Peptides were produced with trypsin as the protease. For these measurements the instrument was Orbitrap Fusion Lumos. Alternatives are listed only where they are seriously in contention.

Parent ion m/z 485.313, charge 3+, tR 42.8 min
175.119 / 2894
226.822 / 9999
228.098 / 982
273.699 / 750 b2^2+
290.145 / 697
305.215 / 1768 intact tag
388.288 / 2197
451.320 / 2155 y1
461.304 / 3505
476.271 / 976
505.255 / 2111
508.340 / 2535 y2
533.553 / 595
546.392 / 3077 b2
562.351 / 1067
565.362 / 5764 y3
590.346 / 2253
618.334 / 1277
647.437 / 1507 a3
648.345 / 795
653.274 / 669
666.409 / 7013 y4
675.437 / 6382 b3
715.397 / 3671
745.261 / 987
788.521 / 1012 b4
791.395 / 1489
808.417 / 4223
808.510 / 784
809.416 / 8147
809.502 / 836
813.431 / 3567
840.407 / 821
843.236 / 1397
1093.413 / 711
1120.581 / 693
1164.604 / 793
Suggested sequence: LK(+304.21)EITGGK(+304.21) [0.99]
Modifications: a TMTpro tag on K2 and a TMTpro tag on K8
Elemental formula: C53[13C]14H118N12[15N]4O18
Bonds covered: 6 of 7